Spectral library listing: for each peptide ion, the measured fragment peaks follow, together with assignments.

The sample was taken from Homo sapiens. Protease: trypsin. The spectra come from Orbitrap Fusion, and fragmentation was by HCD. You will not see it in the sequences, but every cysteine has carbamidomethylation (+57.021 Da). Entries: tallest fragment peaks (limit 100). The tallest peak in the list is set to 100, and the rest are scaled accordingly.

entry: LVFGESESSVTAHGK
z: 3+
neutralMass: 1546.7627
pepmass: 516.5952
120.081 : 33 "immonium F";
129.065 : 4;
129.102 : 17 "y(1)-H2O";
131.081 : 6;
136.076 : 13;
143.118 : 5;
145.061 : 5;
145.097 : 15;
147.113 : 5 "y(1)";
156.077 : 4;
159.076 : 6;
173.092 : 15;
173.128 : 5;
173.450 : 6;
175.119 : 18;
177.102 : 6;
179.047 : 4;
183.112 : 7;
185.165 : 54 "a(2)";
187.071 : 6;
200.139 : 8;
201.123 : 5;
204.133 : 10 "y(2)";
205.097 : 14;
212.102 : 4;
213.097 : 4;
213.159 : 15 "b(2)";
217.081 : 8;
228.133 : 6;
230.113 : 5;
234.145 : 5;
237.134 : 7;
250.118 : 14;
274.104 : 4 "int(GES)";
276.101 : 8;
288.203 : 6;
289.163 : 6;
301.152 : 20;
310.143 : 5;
317.141 : 16;
334.140 : 8 "int(FGE)";
338.182 : 6;
341.193 : 18 "y(3)";
344.139 : 6;
369.227 : 18;
377.186 : 4;
400.200 : 5;
412.229 : 8 "y(4)";
417.220 : 25;
421.170 : 5 "int(FGES)";
421.701 : 5;
466.237 : 5;
490.298 : 5;
510.248 : 4;
513.278 : 24 "y(5)";
525.794 : 8;
526.292 : 9;
535.299 : 100;
552.312 : 4;
557.254 : 4 "y(11)-H2O++";
565.600 : 4;
609.316 : 4;
612.348 : 11 "y(6)";
616.375 : 6;
621.336 : 5;
627.330 : 13;
633.275 : 19;
634.380 : 13;
644.361 : 13;
645.354 : 7;
647.322 : 5;
661.309 : 5;
668.312 : 7 "y(13)++";
698.299 : 5;
699.381 : 21 "y(7)";
722.387 : 5;
723.403 : 4;
732.346 : 16;
740.447 : 4;
745.397 : 13;
750.393 : 11;
757.382 : 4;
758.376 : 7;
762.420 : 8;
769.385 : 4 "y(8)-NH3";
786.421 : 33 "y(8)";
788.407 : 4;
803.391 : 10;
816.418 : 4;
835.400 : 8;
842.397 : 4;
843.386 : 5;
856.463 : 4;
858.454 : 5;
886.422 : 6;
887.452 : 9;
915.455 : 10 "y(9)";
1002.491 : 21 "y(10)";
1034.537 : 4;
1188.548 : 11 "y(12)"
END
Estimated confidence: 99%

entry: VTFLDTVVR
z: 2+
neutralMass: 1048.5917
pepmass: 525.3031
120.081 : 100 "immonium F";
122.169 : 4;
126.054 : 4;
126.509 : 4;
128.107 : 9;
129.102 : 15;
130.086 : 9;
136.076 : 10;
137.286 : 4;
147.112 : 9;
157.061 : 4;
159.091 : 12;
163.111 : 5;
166.086 : 64;
173.128 : 24 "a(2)";
175.071 : 6;
175.119 : 28 "y(1)";
177.102 : 19;
183.113 : 6 "b(2)-H2O";
183.146 : 5;
184.072 : 6;
186.124 : 6;
201.124 : 22 "b(2)";
202.082 : 10;
221.128 : 11;
223.107 : 46;
230.077 : 7;
233.165 : 20;
249.123 : 5;
265.884 : 5;
268.195 : 5;
324.167 : 10;
326.154 : 10;
330.181 : 12 "b(3)-H2O";
358.140 : 9;
372.208 : 5;
373.262 : 6;
394.318 : 5;
423.234 : 19;
437.253 : 8;
455.197 : 30;
474.308 : 30 "y(4)";
498.239 : 8;
517.314 : 9;
538.263 : 18;
541.195 : 5;
553.209 : 6;
555.232 : 7;
569.275 : 8;
589.331 : 45 "y(5)";
597.269 : 11;
607.364 : 8;
639.316 : 28;
640.311 : 9;
649.266 : 6;
684.273 : 8;
702.415 : 39 "y(6)";
720.443 : 7;
729.307 : 5;
731.419 : 9;
738.380 : 7;
755.311 : 14;
760.414 : 8;
788.412 : 11;
819.372 : 9;
826.339 : 6;
834.485 : 7;
849.484 : 56 "y(7)";
883.360 : 6;
917.521 : 9;
950.537 : 24 "y(8)";
951.525 : 8
END
Estimated confidence: 99%

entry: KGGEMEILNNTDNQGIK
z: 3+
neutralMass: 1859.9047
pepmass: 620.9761
120.080 : 15;
129.102 : 27 "y(1)-H2O";
130.086 : 8 "y(1)-NH3";
136.076 : 11;
137.569 : 5;
143.117 : 8;
147.112 : 22 "y(1)";
173.128 : 12;
175.119 : 16;
187.144 : 10;
201.123 : 14;
213.160 : 6;
213.867 : 7;
228.136 : 7;
231.097 : 28;
242.113 : 12;
299.136 : 61;
317.220 : 8 "y(3)";
351.676 : 9;
357.530 : 7;
362.205 : 13;
363.204 : 12;
370.173 : 53;
438.274 : 9;
469.242 : 24;
503.229 : 11 "b(5)";
540.279 : 19;
542.288 : 7 "y(5)-NH3";
544.226 : 9;
559.319 : 24 "y(5)";
561.158 : 8;
561.241 : 40;
565.257 : 9;
599.376 : 10;
603.310 : 11;
612.274 : 9;
615.258 : 9;
632.275 : 94 "b(6)";
634.266 : 8;
674.351 : 38 "y(6)";
702.346 : 47;
703.323 : 48;
717.355 : 11;
745.358 : 83 "b(7)";
774.359 : 100;
775.397 : 31 "y(7)";
858.431 : 17 "b(8)";
872.418 : 16 "y(8)-NH3";
873.425 : 53;
889.439 : 17 "y(8)";
969.433 : 10;
972.475 : 12 "b(9)";
980.431 : 13;
986.456 : 25 "y(9)-NH3";
1003.485 : 24 "y(9)";
1456.817 : 8
END
Estimated confidence: 99%

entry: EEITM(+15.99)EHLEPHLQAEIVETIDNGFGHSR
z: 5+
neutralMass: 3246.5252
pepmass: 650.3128
120.081 : 27 "immonium F";
129.101 : 12;
133.043 : 20;
136.075 : 11;
147.112 : 9;
163.111 : 9;
166.086 : 19;
175.118 : 12 "y(1)";
177.086 : 8;
183.150 : 21;
185.091 : 10;
187.144 : 26 "int(IT-CO)";
195.076 : 11;
199.180 : 16;
201.123 : 16 "int(VE-CO)";
213.088 : 17;
215.139 : 14 "int(IT)";
219.148 : 13;
227.176 : 15;
229.120 : 14 "int(VE)";
231.098 : 18 "a(2)";
241.082 : 15 "b(2)-H2O";
247.110 : 9;
247.143 : 41;
259.092 : 8 "b(2)";
262.150 : 21 "y(2)";
288.203 : 20;
329.145 : 8 "int(QAE)";
330.168 : 8 "int(VET)";
338.179 : 8;
360.228 : 35;
363.020 : 28;
387.685 : 8 "y(7)++";
389.147 : 16;
399.209 : 11 "y(3)";
437.197 : 9;
445.200 : 12 "y(8)++";
456.231 : 51 "y(4)";
495.261 : 8;
501.739 : 10 "y(9)++";
506.261 : 8;
552.763 : 14;
554.259 : 15;
599.286 : 16;
603.299 : 27 "y(5)";
613.339 : 18;
616.792 : 15 "y(11)++";
617.286 : 13;
652.309 : 12;
660.323 : 47 "y(6)";
663.373 : 9;
666.812 : 12;
667.344 : 35;
672.804 : 14 "b(11)-H2O++";
673.302 : 15 "b(11)-H2O++ 13C";
676.343 : 17 "int(PHLQAE)";
716.830 : 27;
741.410 : 9;
757.323 : 21;
761.377 : 9;
764.363 : 9;
773.370 : 34;
774.367 : 71 "y(7)";
779.381 : 38;
781.376 : 10;
789.418 : 13;
793.369 : 20 "b(13)-H2O++";
798.385 : 17;
810.454 : 15;
822.905 : 11 "y(15)++";
828.894 : 16 "b(14)-H2O++";
829.387 : 22 "b(14)-NH3++";
829.911 : 21;
838.398 : 8;
861.407 : 12;
868.380 : 8;
870.425 : 14;
871.395 : 9;
872.357 : 27 "y(8)-NH3";
884.404 : 8;
889.391 : 100 "y(8)";
892.461 : 10;
893.412 : 51 "b(15)-H2O++";
900.371 : 10;
902.417 : 10 "b(15)++";
918.446 : 9;
925.482 : 15;
926.474 : 11;
949.958 : 9 "b(16)-H2O++";
958.419 : 12;
959.434 : 11;
989.514 : 38;
991.507 : 12;
1002.471 : 18 "y(9)";
1046.488 : 11;
1053.543 : 33;
1071.565 : 8;
1103.523 : 17 "y(10)";
1110.479 : 20 "b(9)-H2O";
1232.575 : 10 "y(11)"
END
Estimated confidence: 99%